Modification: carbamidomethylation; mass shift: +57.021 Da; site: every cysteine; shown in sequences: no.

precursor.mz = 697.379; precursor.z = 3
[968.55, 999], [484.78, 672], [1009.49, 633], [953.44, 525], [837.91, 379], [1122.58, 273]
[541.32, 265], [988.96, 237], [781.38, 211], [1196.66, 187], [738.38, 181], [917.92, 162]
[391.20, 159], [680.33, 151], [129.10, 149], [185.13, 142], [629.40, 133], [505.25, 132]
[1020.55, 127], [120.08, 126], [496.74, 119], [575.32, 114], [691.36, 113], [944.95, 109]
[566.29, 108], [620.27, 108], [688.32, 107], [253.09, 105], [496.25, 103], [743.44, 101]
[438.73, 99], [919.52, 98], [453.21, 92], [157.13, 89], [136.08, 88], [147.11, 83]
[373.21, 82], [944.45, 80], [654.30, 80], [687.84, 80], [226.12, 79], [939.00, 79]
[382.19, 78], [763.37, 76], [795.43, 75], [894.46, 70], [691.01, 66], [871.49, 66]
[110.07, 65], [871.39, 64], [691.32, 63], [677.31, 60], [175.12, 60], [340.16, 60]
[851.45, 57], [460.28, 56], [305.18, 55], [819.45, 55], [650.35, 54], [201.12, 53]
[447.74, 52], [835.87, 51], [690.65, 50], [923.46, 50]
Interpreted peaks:
- 147.11: y1
- 305.18: y3
- 629.40: y6
- 743.44: y7
- 871.49: y8
- 968.55: y9
- 484.78: y9^2+
- 541.32: y10^2+
- 1196.66: y11
- 819.45: y15^2+
- 919.52: y17^2+
- 253.09: b2
- 453.21: b4
- 566.29: b5
- 680.33: b6
- 781.38: b7
- 391.20: b7^2+
- 894.46: b8
- 447.74: b8^2+
- 1009.49: b9
- 505.25: b9^2+
- 1122.58: b10
- 129.10: y1-H2O
- 763.37: b7-H2O
- 382.19: b7-H2O^2+
- 438.73: b8-H2O^2+
- 496.25: b9-H2O^2+
- 496.74: b9-NH3^2+
- 201.12: internal SI
- 226.12: internal PQ
- 340.16: internal PQN
- 110.07: immonium H
Sequence: HDSILNTIDIPQNPKVGTK (confidence 99%)
Mods: none | Formula: C91H152N26O30 | Monoisotopic mass: 2089.1168 Da | Share of listed intensity explained: 60% | Backbone bonds with an ion: 13 of 18 | Neutral mass: 2089.115 Da

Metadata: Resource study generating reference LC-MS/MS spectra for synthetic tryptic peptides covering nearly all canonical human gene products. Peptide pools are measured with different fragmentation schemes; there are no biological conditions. Conditions of this sample: run type: standard. Method used for fragmentation: HCD. Source: synthetic peptides.